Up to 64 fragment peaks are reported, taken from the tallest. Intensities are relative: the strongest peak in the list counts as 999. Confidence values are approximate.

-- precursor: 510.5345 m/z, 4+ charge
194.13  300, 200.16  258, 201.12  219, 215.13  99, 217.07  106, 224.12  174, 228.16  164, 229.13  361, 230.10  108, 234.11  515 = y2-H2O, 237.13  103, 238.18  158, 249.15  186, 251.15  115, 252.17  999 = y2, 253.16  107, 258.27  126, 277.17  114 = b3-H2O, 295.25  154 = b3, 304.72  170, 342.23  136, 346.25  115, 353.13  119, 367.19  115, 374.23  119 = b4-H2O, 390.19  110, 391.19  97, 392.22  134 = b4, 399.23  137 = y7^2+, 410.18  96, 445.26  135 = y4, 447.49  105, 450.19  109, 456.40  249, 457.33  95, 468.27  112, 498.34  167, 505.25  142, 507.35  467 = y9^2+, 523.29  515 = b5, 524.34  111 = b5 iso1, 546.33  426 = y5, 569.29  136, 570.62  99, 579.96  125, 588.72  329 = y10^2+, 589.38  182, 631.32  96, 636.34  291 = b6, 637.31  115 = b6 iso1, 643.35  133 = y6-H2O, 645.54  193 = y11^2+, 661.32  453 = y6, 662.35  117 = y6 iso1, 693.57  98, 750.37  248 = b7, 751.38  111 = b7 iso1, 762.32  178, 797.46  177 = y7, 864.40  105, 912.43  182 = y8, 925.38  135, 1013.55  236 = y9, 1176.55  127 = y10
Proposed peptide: TGK[Label:13C(6)15N(2)]PMINLYTDK[Label:13C(6)15N(2)]DTGK[Label:13C(6)15N(2)]PK[Label:13C(6)15N(2)] (confident, 99%)
Molecular formula: C64[13C]24H147N15[15N]8O28S
Share of listed intensity explained: 54%
Bonds covered: 13 of 17
From protein: TATA-binding protein-associated factor 2N (TAF15, Q92804)
Location: 266-283
Measured neutral mass: 2038.109 Da
Order not shown by the fragments: T1-K3, G15-K16, P17-K18

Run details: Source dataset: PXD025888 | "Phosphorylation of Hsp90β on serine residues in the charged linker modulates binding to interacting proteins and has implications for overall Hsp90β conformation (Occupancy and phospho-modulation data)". This one is from Homo sapiens. The spectra were recorded on Orbitrap Fusion. Low-resolution MS/MS; allow 0.5 m/z on fragment masses.